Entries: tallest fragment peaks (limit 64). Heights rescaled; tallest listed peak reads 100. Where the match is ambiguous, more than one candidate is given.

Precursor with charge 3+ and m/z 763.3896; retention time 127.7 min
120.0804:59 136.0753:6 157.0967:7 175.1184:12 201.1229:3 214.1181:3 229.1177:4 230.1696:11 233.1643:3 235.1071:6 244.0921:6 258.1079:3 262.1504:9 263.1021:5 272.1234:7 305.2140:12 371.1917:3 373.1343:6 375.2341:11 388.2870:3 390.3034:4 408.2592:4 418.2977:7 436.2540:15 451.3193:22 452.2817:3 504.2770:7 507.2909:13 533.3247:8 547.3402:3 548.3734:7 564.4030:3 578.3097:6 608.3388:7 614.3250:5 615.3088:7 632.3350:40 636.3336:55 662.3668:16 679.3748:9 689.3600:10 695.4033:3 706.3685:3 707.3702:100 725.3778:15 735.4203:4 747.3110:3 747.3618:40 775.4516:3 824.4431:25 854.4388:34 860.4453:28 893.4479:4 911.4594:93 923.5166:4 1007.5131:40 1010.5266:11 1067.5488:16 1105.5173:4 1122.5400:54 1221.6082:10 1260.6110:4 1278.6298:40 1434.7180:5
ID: [+304.2071]-MAEAFGVGVDFIDQELSR
How sure: very strong
Molecular formula: C95[13C]7H159N23[15N]2O32S | Error: -0.4 ppm | Share of listed intensity explained: 82% | From protein: 26S proteasome non-ATPase regulatory subunit 6 (Psmd6, Q99JI4) | Residues: 319-336 | Species: Mus musculus | Neutral mass: 2287.147 Da | Cleavage: one end was not made by the enzyme
Fragment assignments:
m/z 707.37: b4+
m/z 911.46: b6+
m/z 120.08: immonium F
m/z 636.33: b3+
m/z 1122.54: y9+
m/z 632.34: y5+
m/z 1278.63: y11+
m/z 1007.51: y8+
m/z 747.36: y6+
m/z 854.44: b5+
m/z 860.45: y7+
m/z 1067.55: b8+
m/z 436.25: b1+
m/z 507.29: b2+
m/z 175.12: y1+
m/z 305.21: intact tag
m/z 375.23: y3+
m/z 1010.53: b7+
m/z 1221.61: y10+
m/z 679.37: a4+
m/z 262.15: y2+
m/z 504.28: y4+
m/z 157.10: internal GV
m/z 615.31: y5-NH3+
m/z 608.34: a3+
m/z 272.12: internal AEA
m/z 235.11: internal DF-CO
m/z 373.13: internal DQE
m/z 244.09: internal DQ
m/z 1434.72: y13+
m/z 614.33: y5-H2O+
m/z 263.10: internal DF
m/z 893.45: b6-H2O+
m/z 1260.61: y11-H2O+
m/z 1105.52: y9-NH3+
m/z 229.12: internal ID
m/z 408.26: a1+
m/z 371.19: internal QEL
m/z 214.12: internal GVG
m/z 258.11: internal QE
m/z 201.12: internal LS

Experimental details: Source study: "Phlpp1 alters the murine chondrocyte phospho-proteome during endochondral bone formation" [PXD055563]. Derived from Mus musculus. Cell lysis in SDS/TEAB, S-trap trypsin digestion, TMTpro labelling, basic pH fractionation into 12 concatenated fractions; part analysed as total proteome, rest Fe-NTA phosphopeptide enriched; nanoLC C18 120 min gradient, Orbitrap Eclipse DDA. The sample: material: chondrocytes; extract: total protein (unenriched); fraction: 03. The peptides result from digestion with trypsin.